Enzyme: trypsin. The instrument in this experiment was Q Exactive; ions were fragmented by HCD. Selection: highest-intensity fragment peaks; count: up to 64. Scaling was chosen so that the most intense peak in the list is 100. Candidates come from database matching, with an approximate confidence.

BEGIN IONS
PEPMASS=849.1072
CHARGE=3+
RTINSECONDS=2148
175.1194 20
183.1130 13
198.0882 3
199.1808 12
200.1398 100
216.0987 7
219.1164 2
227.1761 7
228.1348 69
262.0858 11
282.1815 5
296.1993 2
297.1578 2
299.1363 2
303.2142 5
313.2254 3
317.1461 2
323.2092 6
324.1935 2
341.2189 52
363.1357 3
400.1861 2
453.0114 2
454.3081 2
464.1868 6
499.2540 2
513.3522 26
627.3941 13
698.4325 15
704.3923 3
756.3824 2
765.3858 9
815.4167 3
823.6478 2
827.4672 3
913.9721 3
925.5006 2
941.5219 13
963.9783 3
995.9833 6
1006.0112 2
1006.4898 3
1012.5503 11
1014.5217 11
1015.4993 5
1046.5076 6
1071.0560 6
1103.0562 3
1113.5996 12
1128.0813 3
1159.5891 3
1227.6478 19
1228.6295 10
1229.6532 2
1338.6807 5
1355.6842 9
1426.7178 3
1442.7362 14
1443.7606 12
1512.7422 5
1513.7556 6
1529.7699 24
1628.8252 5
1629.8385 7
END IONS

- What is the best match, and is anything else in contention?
    NILITTNM[Oxidation]VSSQNTANEANPLKR - almost certain

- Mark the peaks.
  200.1398  a2
228.1348  b2
341.2189  b3
513.3522  y4
1529.7699  y14
175.1194  y1
1227.6478  y11
698.4325  y6
1442.7362  y13
941.5219  y8
627.3941  y5
1113.5996  y10
199.1808  int(IL-CO)
262.0858  int(NM[Oxidation])
1012.5503  y9
765.3858  y14++
1629.8385  y15 M+1
227.1761  int(IL)
216.0987  int(TN)
1071.0560  y20-CH4SO++
1513.7556  y14-NH3 M+1
1046.5076  y19++
995.9833  y18++
323.2092  b3-H2O
303.2142  y2
1512.7422  y14-NH3
1628.8252  y15
1338.6807  y12-NH3
313.2254  a3
198.0882  int(TN-H2O)
1159.5891  y21++
363.1357  int(TNM[Oxidation])
1103.0562  y20++
827.4672  y7
324.1935  b3-NH3
317.1461  int(TTN)
454.3081  b4
756.3824  y14-H2O++
299.1363  int(TTN-H2O)

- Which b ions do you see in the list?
  b2, b3 and b4.